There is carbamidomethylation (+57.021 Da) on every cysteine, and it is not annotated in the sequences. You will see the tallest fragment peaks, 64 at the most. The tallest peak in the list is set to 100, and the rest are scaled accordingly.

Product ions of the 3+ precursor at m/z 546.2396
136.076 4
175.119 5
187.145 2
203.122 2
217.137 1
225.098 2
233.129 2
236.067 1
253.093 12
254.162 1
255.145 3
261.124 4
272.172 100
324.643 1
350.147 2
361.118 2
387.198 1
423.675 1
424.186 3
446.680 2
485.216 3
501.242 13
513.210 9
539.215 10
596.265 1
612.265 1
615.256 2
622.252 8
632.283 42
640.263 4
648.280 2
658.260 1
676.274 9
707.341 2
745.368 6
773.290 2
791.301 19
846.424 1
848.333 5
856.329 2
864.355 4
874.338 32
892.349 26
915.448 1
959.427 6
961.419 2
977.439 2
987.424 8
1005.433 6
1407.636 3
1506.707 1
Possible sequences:
* DHPYYDTIMNDPR | 99%
Mods: none
Formula: C71H101N19O24S
Bond coverage: 11 of 12
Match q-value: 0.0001
From protein: Phosphoglycerate mutase (LOC113503204, A0A7E5WJC3)
Protein's organism: Trichoplusia ni
Measured neutral mass: 1635.697 Da
Peak labels: 272.17 = y2; 632.28 = y5; 874.34 = b7-H2O; 892.35 = b7; 791.30 = b6; 501.24 = y4; 253.09 = b2; 539.22 = int PYYD; 513.21 = b4; 676.27 = b5; 987.42 = b8-H2O; 745.37 = y6; 1005.43 = b8; 175.12 = y1; 640.26 = int PYYDT; 261.12 = int PY; 864.36 = a7; 136.08 = imm(Y); 255.15 = y2-NH3; 424.19 = int PYY; 485.22 = a4; 233.13 = int PY-CO; 648.28 = a5; 977.44 = a8; 350.15 = b3; 361.12 = int MND; 615.26 = y5-NH3; 773.29 = b6-H2O; 225.10 = a2; 446.68 = b7²⁺; 254.16 = y2-H2O; 846.42 = y7; 658.26 = b5-H2O; 387.20 = y3

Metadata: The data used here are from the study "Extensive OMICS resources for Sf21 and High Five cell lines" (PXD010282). Organisms in this study: Spodoptera frugiperda and Trichoplusia ni. Experimental condition: strain: High Five; material: cells; extract: tryptic peptides, high pH reversed-phase prefractionated; method: MaxQuant Andromeda peak list, HCD FTMS. Cleaved with trypsin. The peak lists were processed by MaxQuant, which moves fragments of known charge to their 1+ m/z.